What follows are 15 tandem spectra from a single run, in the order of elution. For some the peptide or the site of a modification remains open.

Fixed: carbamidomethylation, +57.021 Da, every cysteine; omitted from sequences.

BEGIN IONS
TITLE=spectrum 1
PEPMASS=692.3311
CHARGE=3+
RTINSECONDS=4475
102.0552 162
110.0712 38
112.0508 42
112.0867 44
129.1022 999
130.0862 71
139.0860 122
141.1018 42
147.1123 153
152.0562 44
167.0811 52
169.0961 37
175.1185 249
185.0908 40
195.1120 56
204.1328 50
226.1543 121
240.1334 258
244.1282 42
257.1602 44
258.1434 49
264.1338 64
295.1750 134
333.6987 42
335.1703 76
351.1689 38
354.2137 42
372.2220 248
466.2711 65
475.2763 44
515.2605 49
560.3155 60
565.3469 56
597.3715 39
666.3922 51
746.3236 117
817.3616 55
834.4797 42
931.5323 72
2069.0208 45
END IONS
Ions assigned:
147.1123,y1 +K
204.1328,y2 +G
372.2220,y4 +PA
597.3715,y6 +PK
515.2605,y10^2+
257.1602,b2 +KQ
746.3236,b7
817.3616,b8 +A
129.1022,y1-18
130.0862,y1-17
258.1434,y3-17
354.2137,y4-18
666.3922,y7-98
333.6987,y7-98^2+
834.4797,y9-98
931.5323,y10-98
466.2711,y10-98^2+
240.1334,b2-17
102.0552,imm E
Proposed sequence: KQSTEGDALDPPAS(+79.97)PKPAGK as its M+1 isotope
ID confidence: high, 99%

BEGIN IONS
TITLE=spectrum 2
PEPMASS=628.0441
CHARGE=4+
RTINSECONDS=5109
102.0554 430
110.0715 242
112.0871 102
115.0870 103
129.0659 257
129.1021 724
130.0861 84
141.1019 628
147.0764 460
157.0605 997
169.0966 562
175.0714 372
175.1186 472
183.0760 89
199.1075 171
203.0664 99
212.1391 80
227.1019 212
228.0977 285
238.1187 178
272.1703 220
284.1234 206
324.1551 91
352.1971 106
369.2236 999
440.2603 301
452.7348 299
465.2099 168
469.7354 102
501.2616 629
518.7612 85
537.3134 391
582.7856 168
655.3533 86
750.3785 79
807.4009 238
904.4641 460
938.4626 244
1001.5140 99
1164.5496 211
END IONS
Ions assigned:
175.1186,y1 +R
272.1703,y2 +P
369.2236,y3 +P
440.2603,y4 +A
537.3134,y5 +P
175.0714,b2 +SS
352.1971,y3-17
904.4641,y10-98
452.7348,y10-98^2+
1001.5140,y11-98
501.2616,y11-98^2+
157.0605,b2-18
228.0977,b3-18
147.0764,a2
141.1019,internal AP-28
169.0966,internal AP
199.1075,internal PE-28
203.0664,internal DS
227.1019,internal PE
284.1234,internal PAD
324.1551,internal PEP
102.0554,imm E
112.0871,imm R-17
Proposed sequence: SSAPADSERGPKPEPPGSGS(+79.97)PAPPR as its M+1 isotope
ID confidence: medium, 75%
Close rivals: SSAPADSERGPKPEPPGS(+79.97)GSPAPPR as its M+1 isotope - very low, 15%
Too few site-determining ions to place the modification firmly.

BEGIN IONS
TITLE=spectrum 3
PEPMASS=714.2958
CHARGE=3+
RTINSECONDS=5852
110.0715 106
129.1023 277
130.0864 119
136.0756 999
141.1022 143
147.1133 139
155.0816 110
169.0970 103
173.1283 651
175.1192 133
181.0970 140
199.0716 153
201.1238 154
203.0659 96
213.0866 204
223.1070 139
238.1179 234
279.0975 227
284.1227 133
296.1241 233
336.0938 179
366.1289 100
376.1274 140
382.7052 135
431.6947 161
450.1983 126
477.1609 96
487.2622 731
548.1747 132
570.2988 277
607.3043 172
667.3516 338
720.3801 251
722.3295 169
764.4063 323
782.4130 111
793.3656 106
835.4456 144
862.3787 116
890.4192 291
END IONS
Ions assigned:
147.1133,y1 +K
607.3043,y7
722.3295,y8 +D
793.3656,y9 +A
890.4192,y10 +P
201.1238,b2 +SL
129.1023,y1-18
130.0864,y1-17
173.1283,a2
284.1227,internal DPA
Proposed sequence: SLS(+79.97)DN(+0.98)GQPGTPDPADSGGTSAK as its M+1 isotope
ID confidence: medium, 80%
Close rivals: anything else - very low, 20%

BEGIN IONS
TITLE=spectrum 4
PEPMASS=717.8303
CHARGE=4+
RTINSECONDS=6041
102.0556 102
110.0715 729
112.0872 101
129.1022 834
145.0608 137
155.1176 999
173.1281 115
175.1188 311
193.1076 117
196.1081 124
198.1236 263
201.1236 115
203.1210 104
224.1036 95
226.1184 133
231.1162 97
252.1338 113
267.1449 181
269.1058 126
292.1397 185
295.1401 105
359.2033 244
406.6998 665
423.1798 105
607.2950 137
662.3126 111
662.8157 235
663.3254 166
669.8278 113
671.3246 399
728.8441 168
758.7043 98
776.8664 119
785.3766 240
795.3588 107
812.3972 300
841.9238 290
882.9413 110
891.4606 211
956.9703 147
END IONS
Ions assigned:
175.1188,y1 +R
359.2033,y3 +PS
812.3972,y6 +HCR
406.6998,y6^2+
607.2950,y10^2+
671.3246,y11^2+ +Q
728.8441,y12^2+ +D
785.3766,y13^2+ +L
841.9238,y14^2+ +I
891.4606,y15^2+ +V
956.9703,y16^2+ +M
201.1236,b2 +IS
795.3588,y6-17
662.3126,y11-18^2+
662.8157,y11-17^2+
776.8664,y13-17^2+
882.9413,y15-17^2+
173.1281,a2
203.1210,internal MV-28
231.1162,internal MV
269.1058,internal HM
292.1397,internal PGH
423.1798,internal PGHM
110.0715,imm H
112.0872,imm R-17
Proposed sequence: ISS(+79.97)KS(+79.97)PGHMVILDQTKGDHCRPSR as its M+2 isotope
ID confidence: medium, 80%
Close rivals: IS(+79.97)SKS(+79.97)PGHMVILDQTKGDHCRPSR as its M+2 isotope - very low, 5%
Too few site-determining ions to place the modification firmly.

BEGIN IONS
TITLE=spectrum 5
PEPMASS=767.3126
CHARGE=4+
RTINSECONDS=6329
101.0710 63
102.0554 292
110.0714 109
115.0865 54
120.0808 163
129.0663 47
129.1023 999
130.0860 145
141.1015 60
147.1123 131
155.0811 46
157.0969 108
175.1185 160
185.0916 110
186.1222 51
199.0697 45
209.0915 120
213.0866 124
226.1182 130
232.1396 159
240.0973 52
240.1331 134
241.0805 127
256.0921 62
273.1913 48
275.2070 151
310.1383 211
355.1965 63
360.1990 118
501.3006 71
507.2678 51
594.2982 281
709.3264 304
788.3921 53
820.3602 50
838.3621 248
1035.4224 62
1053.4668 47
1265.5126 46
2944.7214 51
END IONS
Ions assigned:
175.1185,y1 +R
232.1396,y2 +G
360.1990,y3 +Q
507.2678,y4 +F
594.2982,y5 +S
709.3264,y6 +D
838.3621,y7 +E
1053.4668,y9 +SQ
1035.4224,b11
820.3602,y7-18
226.1182,b2-17
310.1383,internal PPD
101.0710,imm Q
102.0554,imm E
120.0808,imm F
Proposed sequence: NKGTSDSSSGNVSEGES(+79.97)PPDSQEDSFQGR as its M+1 isotope
ID confidence: medium, 65%
Close rivals: NKGTSDSSSGNVS(+79.97)EGESPPDSQEDSFQGR as its M+1 isotope - very low, 15%; anything else - very low, 20%
Too few site-determining ions to place the modification firmly.

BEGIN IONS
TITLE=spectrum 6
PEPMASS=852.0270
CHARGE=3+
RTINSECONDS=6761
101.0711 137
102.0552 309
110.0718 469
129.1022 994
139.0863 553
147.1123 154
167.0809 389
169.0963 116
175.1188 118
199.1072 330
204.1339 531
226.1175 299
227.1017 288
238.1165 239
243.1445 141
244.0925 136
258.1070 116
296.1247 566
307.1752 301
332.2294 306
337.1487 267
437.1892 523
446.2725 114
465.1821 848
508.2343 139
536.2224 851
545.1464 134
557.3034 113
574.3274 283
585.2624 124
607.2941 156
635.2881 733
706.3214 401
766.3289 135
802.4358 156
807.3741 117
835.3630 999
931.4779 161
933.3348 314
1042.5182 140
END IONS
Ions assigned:
147.1123,y1 +K
204.1339,y2 +G
332.2294,y3 +K
446.2725,y4 +N
574.3274,y5 +Q
802.4358,y7 +LD
931.4779,y8 +E
933.3348,b10
129.1022,y1-18
557.3034,y5-17
1042.5182,y9-17
465.1821,b6-98
545.1464,b6-18
536.2224,b7-98
635.2881,b8-98
706.3214,b9-98
835.3630,b10-98
169.0963,internal PA
199.1072,internal EP-28
227.1017,internal EP
243.1445,internal NK
244.0925,internal DQ
258.1070,internal EQ
101.0711,imm Q
102.0552,imm E
110.0718,imm H
Proposed sequence: SGGS(+79.97)GHAVAEPAS(+79.97)PEQELDQNKGK as its M+1 isotope
ID confidence: low, 50%
Close rivals: S(+79.97)GGSGHAVAEPAS(+79.97)PEQELDQNKGK as its M+1 isotope - low, 50%
Too few site-determining ions to place the modification firmly.

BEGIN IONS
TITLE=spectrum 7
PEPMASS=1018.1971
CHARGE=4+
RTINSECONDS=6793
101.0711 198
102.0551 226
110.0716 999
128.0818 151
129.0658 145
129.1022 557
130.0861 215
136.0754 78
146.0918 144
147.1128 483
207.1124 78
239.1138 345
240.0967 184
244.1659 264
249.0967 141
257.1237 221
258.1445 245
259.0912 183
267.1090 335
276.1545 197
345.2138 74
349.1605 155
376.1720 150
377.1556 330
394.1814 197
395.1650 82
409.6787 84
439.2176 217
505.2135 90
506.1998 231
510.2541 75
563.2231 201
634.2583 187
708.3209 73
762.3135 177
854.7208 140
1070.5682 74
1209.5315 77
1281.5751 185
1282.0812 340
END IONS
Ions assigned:
147.1128,y1 +K
276.1545,y2 +E
439.2176,y3 +Y
510.2541,y4 +A
1070.5682,y9
257.1237,b2 +QQ
394.1814,b3 +H
129.1022,y1-18
130.0861,y1-17
258.1445,y2-18
239.1138,b2-18
240.0967,b2-17
376.1720,b3-18
377.1556,b3-17
505.2135,b4-18
506.1998,b4-17
563.2231,b5-17
634.2583,b6-17
762.3135,b7-17
409.6787,b8-18^2+
101.0711,a1
129.0658,internal GA
249.0967,internal HE-18
267.1090,internal HE
395.1650,internal QHE
102.0551,imm E
110.0716,imm H
136.0754,imm Y
Proposed sequence: QQHEGAQGALDSGEPPQCRS(+79.97)PEGEQEDRPGLHAYEK as its M+2 isotope
ID confidence: low, 55%
Close rivals: anything else - low, 45%

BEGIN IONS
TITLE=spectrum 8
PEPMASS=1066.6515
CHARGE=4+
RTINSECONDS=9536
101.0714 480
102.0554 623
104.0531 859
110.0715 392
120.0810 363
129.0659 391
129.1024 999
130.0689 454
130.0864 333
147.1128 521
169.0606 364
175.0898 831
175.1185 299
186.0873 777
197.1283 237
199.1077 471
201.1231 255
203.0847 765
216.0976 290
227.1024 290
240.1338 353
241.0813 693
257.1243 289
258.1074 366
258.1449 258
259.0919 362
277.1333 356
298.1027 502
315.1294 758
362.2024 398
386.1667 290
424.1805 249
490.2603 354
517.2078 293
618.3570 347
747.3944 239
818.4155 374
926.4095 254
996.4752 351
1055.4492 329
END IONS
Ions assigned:
147.1128,y1 +K
362.2024,y3 +SQ
490.2603,y4 +Q
618.3570,y5 +K
747.3944,y6 +E
203.0847,b2 +MA
517.2078,b5 +GQE
129.1024,y1-18
130.0864,y1-17
258.1449,y2-17
175.0898,a2
257.1243,internal AGQ
315.1294,internal GQE
386.1667,internal AGQE
101.0714,imm Q
102.0554,imm E
104.0531,imm M
120.0810,imm F
Proposed sequence: MAGQEIPEEGREVEEFS(+79.97)EDDDEDDS(+79.97)DDSEAEKQSQK as its M+1 isotope
ID confidence: very low, 20%
Close rivals: MAGQEIPEEGREVEEFS(+79.97)EDDDEDDSDDS(+79.97)EAEKQSQK as its M+1 isotope - very low, 20%; MAGQEIPEEGREVEEFSEDDDEDDS(+79.97)DDS(+79.97)EAEKQSQK as its M+1 isotope - very low, 15%; anything else - low, 45%
Too few site-determining ions to place the modification firmly.

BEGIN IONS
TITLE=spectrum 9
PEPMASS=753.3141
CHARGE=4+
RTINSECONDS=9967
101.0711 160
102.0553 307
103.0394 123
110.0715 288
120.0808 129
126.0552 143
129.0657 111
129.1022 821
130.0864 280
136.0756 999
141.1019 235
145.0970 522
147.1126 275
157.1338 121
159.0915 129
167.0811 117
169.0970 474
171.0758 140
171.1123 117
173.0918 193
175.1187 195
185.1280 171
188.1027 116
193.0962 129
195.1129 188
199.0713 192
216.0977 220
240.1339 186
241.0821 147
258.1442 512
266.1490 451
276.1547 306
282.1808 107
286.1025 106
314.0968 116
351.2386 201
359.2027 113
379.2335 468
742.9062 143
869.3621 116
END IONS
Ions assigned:
147.1126,y1 +K
276.1547,y2 +E
869.3621,y7
173.0918,b2 +TA
129.1022,y1-18
130.0864,y1-17
258.1442,y2-18
145.0970,a2
266.1490,internal APP
282.1808,internal PAL
379.2335,internal PPAL
102.0553,imm E
136.0756,imm Y
Proposed sequence: TAPPALPTGY(+79.97)DSEEEEESRPMSYDEK as its M+2 isotope
ID confidence: very low, 20%
Close rivals: TAPPALPTGYDS(+79.97)EEEEESRPMSYDEK as its M+2 isotope - very low, 15%; TAPPALPTGYDSEEEEES(+79.97)RPMSYDEK as its M+2 isotope - very low, 10%; TAPPALPT(+79.97)GYDSEEEEESRPMSYDEK as its M+2 isotope - very low, 10%; anything else - low, 45%
Too few site-determining ions to place the modification firmly.

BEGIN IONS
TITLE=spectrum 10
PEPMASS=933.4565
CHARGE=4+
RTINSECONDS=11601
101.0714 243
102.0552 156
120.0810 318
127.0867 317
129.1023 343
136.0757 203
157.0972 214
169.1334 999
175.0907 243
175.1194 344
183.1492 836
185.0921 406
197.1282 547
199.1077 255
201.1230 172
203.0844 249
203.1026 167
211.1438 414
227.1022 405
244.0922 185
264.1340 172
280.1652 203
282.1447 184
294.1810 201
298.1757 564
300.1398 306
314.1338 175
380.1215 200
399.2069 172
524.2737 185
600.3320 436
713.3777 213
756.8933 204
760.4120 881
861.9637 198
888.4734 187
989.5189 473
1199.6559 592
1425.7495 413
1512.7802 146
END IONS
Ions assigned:
175.1194,y1 +R
760.4120,y6
888.4734,y7 +Q
989.5189,y8 +T
1199.6559,y10 +PI
600.3320,y10^2+
1425.7495,y12 +PE
713.3777,y12^2+
1512.7802,y13 +S
756.8933,y13^2+
861.9637,y15^2+ +PI
203.0844,b2 +AM
300.1398,b3 +P
399.2069,b4 +V
175.0907,a2
157.0972,internal SP-28
169.1334,internal PV-28
183.1492,internal PI-28
185.0921,internal SP
197.1282,internal PV
199.1077,internal PT
201.1230,internal VT
203.1026,internal TT
211.1438,internal PI
227.1022,internal PE
244.0922,internal DQ
280.1652,internal VPT-18
294.1810,internal PVP
298.1757,internal VPT
314.1338,internal SPE
524.2737,internal PISPE
101.0714,imm Q
102.0552,imm E
120.0810,imm F
Proposed sequence: AMPVPTTPEFQS(+79.97)PVTTDQPISPEPITQPSCIKR as its M+1 isotope
ID confidence: low, 50%
Close rivals: AMPVPTT(+79.97)PEFQSPVTTDQPISPEPITQPSCIKR as its M+1 isotope - very low, 25%; AMPVPTTPEFQSPVT(+79.97)TDQPISPEPITQPSCIKR as its M+1 isotope - very low, 5%; AMPVPT(+79.97)TPEFQSPVTTDQPISPEPITQPSCIKR as its M+1 isotope - very low, 5%; anything else - very low, 15%
Too few site-determining ions to place the modification firmly.

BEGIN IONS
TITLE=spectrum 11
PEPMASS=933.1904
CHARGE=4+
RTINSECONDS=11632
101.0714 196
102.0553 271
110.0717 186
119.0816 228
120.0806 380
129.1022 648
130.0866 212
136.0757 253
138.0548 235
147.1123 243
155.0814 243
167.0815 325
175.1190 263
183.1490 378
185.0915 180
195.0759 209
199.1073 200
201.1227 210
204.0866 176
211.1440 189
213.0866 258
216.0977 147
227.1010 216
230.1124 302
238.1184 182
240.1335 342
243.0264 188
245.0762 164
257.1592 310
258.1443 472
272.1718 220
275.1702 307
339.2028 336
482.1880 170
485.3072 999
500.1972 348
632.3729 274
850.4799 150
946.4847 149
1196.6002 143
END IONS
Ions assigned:
147.1123,y1 +K
275.1702,y2 +Q
485.3072,y4 +PI
632.3729,y5 +F
230.1124,b2 +TQ
129.1022,y1-18
130.0866,y1-17
257.1592,y2-18
258.1443,y2-17
213.0866,b2-17
1196.6002,b11-98
339.2028,internal PIQ
500.1972,internal PGTED
101.0714,imm Q
102.0553,imm E
120.0806,imm F
Proposed sequence: TQGTNQIQKNT(+79.97)PS(+79.97)PDVTLGTNPGTEDIQFPIQK as its M+2 isotope
ID confidence: very low, 25%
Close rivals: TQGT(+79.97)NQIQKNTPS(+79.97)PDVTLGTNPGTEDIQFPIQK as its M+2 isotope - very low, 10%; anything else - medium, 65%
Too few site-determining ions to place the modification firmly.

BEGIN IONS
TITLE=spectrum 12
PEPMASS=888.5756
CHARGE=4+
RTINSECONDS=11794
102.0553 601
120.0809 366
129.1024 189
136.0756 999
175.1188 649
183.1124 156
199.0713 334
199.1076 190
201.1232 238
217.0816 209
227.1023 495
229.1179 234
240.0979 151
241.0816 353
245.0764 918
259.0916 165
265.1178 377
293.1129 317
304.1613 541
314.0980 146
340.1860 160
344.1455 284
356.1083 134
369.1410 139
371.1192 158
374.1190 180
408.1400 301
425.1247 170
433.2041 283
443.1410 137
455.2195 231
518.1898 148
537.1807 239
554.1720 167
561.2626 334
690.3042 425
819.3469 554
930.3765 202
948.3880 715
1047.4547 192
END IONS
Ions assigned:
175.1188,y1 +R
304.1613,y2 +E
433.2041,y3 +E
561.2626,y4 +Q
690.3042,y5 +E
819.3469,y6 +E
948.3880,y7 +E
1047.4547,y8 +V
293.1129,b2 +YE
408.1400,b3 +D
537.1807,b4 +E
930.3765,y7-18
265.1178,a2
199.1076,internal EP-28
201.1232,internal EV-28
217.0816,internal ED-28
227.1023,internal EP
229.1179,internal EV
241.0816,internal EE-18
245.0764,internal ED
259.0916,internal EE
340.1860,internal PEL
344.1455,internal DEV
356.1083,internal EDE-18
374.1190,internal EDE
102.0553,imm E
120.0809,imm F
136.0756,imm Y
Proposed sequence: YEDEVFGDS(+79.97)EPELDEES(+79.97)EDEVEEEQEER as its M+1 isotope
ID confidence: fairly high, 90%

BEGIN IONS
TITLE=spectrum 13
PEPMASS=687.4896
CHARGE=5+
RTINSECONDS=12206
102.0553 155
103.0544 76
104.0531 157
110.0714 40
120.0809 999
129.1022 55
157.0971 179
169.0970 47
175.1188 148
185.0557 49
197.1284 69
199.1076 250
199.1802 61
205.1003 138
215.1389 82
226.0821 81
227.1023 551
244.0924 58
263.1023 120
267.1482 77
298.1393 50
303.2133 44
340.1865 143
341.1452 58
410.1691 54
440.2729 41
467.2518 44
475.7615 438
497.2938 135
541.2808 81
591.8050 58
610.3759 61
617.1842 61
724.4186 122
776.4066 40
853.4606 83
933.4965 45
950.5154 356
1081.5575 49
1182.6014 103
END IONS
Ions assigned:
175.1188,y1 +R
303.2133,y2 +K
440.2729,y3 +H
497.2938,y4 +G
610.3759,y5 +L
724.4186,y6 +N
853.4606,y7 +E
950.5154,y8 +P
475.7615,y8^2+
1081.5575,y9 +M
541.2808,y9^2+
1182.6014,y10 +T
591.8050,y10^2+
933.4965,y8-17
467.2518,y8-17^2+
617.1842,b6-98
169.0970,internal AP
197.1284,internal IT-18
199.1076,internal PE-28
215.1389,internal IT
226.0821,internal EN-18
227.1023,internal PE
244.0924,internal EN
263.1023,internal FD
298.1393,internal APE
340.1865,internal PEI
341.1452,internal PEN
410.1691,internal FFD
102.0553,imm E
104.0531,imm M
110.0714,imm H
120.0809,imm F
Proposed sequence: GDMS(+79.97)DEDDENEFFDAPEIITMPENLGHKR as its M+2 isotope
ID confidence: fairly high, 85%
Close rivals: anything else - very low, 15%

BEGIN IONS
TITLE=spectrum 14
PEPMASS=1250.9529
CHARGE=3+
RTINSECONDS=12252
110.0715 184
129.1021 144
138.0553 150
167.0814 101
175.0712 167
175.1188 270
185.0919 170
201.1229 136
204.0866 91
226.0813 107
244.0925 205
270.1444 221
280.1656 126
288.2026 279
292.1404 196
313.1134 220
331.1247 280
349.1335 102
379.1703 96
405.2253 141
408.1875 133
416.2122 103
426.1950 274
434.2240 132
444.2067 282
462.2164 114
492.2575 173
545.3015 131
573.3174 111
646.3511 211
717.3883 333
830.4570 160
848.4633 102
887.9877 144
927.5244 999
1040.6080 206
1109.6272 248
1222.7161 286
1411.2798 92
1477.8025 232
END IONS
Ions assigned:
175.1188,y1 +R
288.2026,y2 +L
545.3015,y4 +QE
717.3883,y6 +AT
927.5244,y8 +PI
1040.6080,y9 +L
175.0712,b2 +SS
349.1335,b4 +SS
462.2164,b5 +L
1109.6272,y10-98
1222.7161,y11-98
848.4633,y16-98^2+
244.0925,b3-18
331.1247,b4-18
444.2067,b5-18
434.2240,a5
167.0814,internal PS-18
185.0919,internal PS
201.1229,internal SL
292.1404,internal PGH
405.2253,internal PGHI
492.2575,internal PGHIS
110.0715,imm H
Proposed sequence: SSSSLLAS(+79.97)PGHISVKEPTPSIASDIS(+79.97)LPIATQELR as its M+2 isotope
ID confidence: medium, 70%
Close rivals: SSSSLLASPGHISVKEPT(+79.97)PSIASDIS(+79.97)LPIATQELR as its M+2 isotope - very low, 5%; SSSSLLASPGHIS(+79.97)VKEPTPSIASDIS(+79.97)LPIATQELR as its M+2 isotope - very low, 5%; anything else - very low, 20%
Too few site-determining ions to place the modification firmly.

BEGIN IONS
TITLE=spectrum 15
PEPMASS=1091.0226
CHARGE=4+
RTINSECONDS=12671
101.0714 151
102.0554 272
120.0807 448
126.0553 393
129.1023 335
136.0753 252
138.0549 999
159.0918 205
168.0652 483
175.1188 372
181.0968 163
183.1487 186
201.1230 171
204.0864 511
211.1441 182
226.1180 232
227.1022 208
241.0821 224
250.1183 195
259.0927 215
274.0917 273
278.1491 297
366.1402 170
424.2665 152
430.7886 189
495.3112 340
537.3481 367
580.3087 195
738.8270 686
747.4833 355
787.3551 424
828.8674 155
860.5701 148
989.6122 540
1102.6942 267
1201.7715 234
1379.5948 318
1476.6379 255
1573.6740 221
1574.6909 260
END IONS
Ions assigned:
175.1188,y1 +R
580.3087,y4 +ELY
1379.5948,y11
1476.6379,y12 +P
738.8270,y12^2+
787.3551,y13^2+ +P
424.2665,b4
537.3481,b5 +L
747.4833,b7 +PL
860.5701,b8 +L
430.7886,b8^2+
989.6122,b9 +E
495.3112,b9^2+
1102.6942,b10 +L
1201.7715,b11 +V
828.8674,y14-98^2+
183.1487,internal LP-28
201.1230,internal SL
211.1441,internal LP
241.0821,internal EE-18
259.0927,internal EE
102.0554,imm E
136.0753,imm Y
Proposed sequence: RPAVLPLLELVGESGNNTSTDGSLPST(+79.97)PPPAEEEEDELYR as its M+2 isotope
ID confidence: very low, 30%
Close rivals: RPAVLPLLELVGES(+79.97)GNNTSTDGSLPSTPPPAEEEEDELYR as its M+2 isotope - very low, 15%; RPAVLPLLELVGESGNNTS(+79.97)TDGSLPSTPPPAEEEEDELYR as its M+2 isotope - very low, 15%; RPAVLPLLELVGESGNNTSTDGS(+79.97)LPSTPPPAEEEEDELYR as its M+2 isotope - very low, 15%; anything else - very low, 25%
Too few site-determining ions to place the modification firmly.

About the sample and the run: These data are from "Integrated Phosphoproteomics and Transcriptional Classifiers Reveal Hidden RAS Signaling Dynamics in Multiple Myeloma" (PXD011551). Biological source: Homo sapiens. The sample: health: multiple myeloma; strain: MM.1S; extract: phosphopeptide enrichment (Fe3+-IMAC). Protein digestion was performed with trypsin. Measured on Q Exactive Plus (HCD).